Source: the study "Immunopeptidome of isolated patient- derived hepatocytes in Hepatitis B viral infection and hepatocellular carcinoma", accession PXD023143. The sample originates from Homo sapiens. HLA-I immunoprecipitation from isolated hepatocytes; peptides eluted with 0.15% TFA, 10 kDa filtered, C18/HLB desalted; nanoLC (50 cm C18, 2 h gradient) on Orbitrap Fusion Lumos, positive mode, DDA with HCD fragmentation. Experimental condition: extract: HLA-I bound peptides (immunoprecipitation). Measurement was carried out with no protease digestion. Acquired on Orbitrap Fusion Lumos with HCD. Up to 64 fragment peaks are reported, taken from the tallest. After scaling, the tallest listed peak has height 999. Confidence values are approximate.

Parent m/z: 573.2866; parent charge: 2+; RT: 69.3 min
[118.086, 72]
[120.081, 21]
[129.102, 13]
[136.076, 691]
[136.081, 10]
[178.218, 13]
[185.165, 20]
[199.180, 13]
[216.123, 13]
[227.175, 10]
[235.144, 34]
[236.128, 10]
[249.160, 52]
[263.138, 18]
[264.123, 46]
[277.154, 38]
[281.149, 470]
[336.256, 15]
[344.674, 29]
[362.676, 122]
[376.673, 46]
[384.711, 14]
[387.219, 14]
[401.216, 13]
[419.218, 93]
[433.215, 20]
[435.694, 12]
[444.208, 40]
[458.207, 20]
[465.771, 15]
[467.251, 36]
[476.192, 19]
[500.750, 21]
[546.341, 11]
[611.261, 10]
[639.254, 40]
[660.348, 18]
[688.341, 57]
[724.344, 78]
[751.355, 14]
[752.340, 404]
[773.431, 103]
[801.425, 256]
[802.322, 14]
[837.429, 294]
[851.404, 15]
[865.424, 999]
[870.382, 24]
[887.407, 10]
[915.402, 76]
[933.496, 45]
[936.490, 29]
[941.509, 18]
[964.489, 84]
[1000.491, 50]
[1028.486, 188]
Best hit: GM[Oxidation]DRYLIYV
Reliability: confident
Precursor mass error: -0.0 ppm
Share of listed intensity explained: 80%
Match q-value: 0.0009
Protein: Integrin beta-2 (ITGB2, P05107)
Protein's organism: Homo sapiens
Measured neutral mass: 1144.559 Da
Order not shown by the fragments: G1-M2, D3-R4
Assigned peaks:
[118.086, 72] (y1)
[120.081, 21] (none)
[129.102, 13] (none)
[136.076, 691] (imm. Y)
[136.081, 10] (none)
[178.218, 13] (none)
[185.165, 20] (none)
[199.180, 13] (internal LI-28)
[216.123, 13] (none)
[227.175, 10] (internal LI)
[235.144, 34] (none)
[236.128, 10] (none)
[249.160, 52] (internal YL-28)
[263.138, 18] (y2-18)
[264.123, 46] (none)
[277.154, 38] (internal YL)
[281.149, 470] (y2)
[336.256, 15] (none)
[344.674, 29] (none)
[362.676, 122] (none)
[376.673, 46] (b6(2+))
[384.711, 14] (none)
[387.219, 14] (none)
[401.216, 13] (none)
[419.218, 93] (none)
[433.215, 20] (b7(2+))
[435.694, 12] (none)
[444.208, 40] (none)
[458.207, 20] (none)
[465.771, 15] (none)
[467.251, 36] (none)
[476.192, 19] (b4)
[500.750, 21] (none)
[546.341, 11] (internal RYLI)
[611.261, 10] (a5)
[639.254, 40] (b5)
[660.348, 18] (none)
[688.341, 57] (b6-64)
[724.344, 78] (a6)
[751.355, 14] (none)
[752.340, 404] (b6)
[773.431, 103] (none)
[801.425, 256] (b7-64)
[802.322, 14] (none)
[837.429, 294] (a7)
[851.404, 15] (none)
[865.424, 999] (b7)
[870.382, 24] (none)
[887.407, 10] (none)
[915.402, 76] (none)
[933.496, 45] (none)
[936.490, 29] (none)
[941.509, 18] (y7)
[964.489, 84] (b8-64)
[1000.491, 50] (a8)
[1028.486, 188] (b8)